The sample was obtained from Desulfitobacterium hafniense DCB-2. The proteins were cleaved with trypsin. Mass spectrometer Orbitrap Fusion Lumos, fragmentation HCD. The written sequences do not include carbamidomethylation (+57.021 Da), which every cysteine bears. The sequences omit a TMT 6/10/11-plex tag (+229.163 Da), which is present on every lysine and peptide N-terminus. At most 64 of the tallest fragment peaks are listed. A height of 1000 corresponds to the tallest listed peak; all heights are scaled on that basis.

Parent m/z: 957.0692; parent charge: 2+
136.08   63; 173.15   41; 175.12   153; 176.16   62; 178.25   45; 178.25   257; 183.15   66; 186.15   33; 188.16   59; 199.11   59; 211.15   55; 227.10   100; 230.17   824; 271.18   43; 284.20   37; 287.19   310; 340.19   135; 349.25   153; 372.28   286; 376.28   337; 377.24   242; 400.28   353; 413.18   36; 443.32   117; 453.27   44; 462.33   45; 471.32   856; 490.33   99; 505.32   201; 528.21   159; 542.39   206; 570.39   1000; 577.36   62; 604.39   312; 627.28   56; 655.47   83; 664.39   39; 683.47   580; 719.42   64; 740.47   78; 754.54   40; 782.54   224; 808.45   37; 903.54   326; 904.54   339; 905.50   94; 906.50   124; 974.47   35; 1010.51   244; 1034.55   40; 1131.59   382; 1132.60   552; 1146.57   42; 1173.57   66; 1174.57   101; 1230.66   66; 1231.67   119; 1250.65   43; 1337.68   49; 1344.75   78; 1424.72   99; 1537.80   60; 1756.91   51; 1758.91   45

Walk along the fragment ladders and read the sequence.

For the precursor at m/z 957.0692 in charge state 2+, the neutral mass is 1912.124 Da.

Reading the y ions from the C-terminus, with water plus a proton (19.018) as the start:
y1 376.28: +357.26 = K(+229.16)
y2 505.32: +129.04 = E
y3 604.39: +99.07 = V
y4 719.42: +115.03 = D
y5 905.50: +186.08 = W
y6 1034.55: +129.05 = E
y7 1131.59: +97.04 = P
y8 1230.66: +99.07 = V
MH+ - last y ion: 682.47 = an unresolved gap

With a proton (1.007) as the starting point, the b ladder from the N-terminus reads:
b1 287.19: +286.18 = G with the terminal +229.16
b2 400.28: +113.09 = L/I
b3 471.32: +71.04 = A
b4 570.39: +99.07 = V
b5 683.47: +113.08 = L/I
b6 782.54: +99.07 = V

The matched peptide reads GIAVIVPEWDVEK and has a calculated mass of 1912.108 Da. Caveat: nothing in these steps tells L from I.

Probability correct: 0.99
Marked peaks: internal PE-CO 199.11, internal PE 227.10, cleaved tag 230.17, internal IAV 284.20, b1 287.19, a2 372.28, y1 376.28, b2 400.28, internal PEW 413.18, a3 443.32, b3 471.32, y2 505.32, internal PEWD 528.21, a4 542.39, b4 570.39, y3 604.39, internal PEWDV 627.28, a5 655.47, b5 683.47, y4 719.42, a6 754.54, b6 782.54, y5 905.50, y6 1034.55, y7 1131.59, y8 1230.66
Likely co-fragmented peptide: FLSSGSSDYPIELLR, charge 2, m/z 957.02; its peaks: y1 175.12, b2 490.33, b3 577.36, b4 664.39, y6 740.47, b6 808.45, y7 903.54, b8 1010.51, b9 1173.57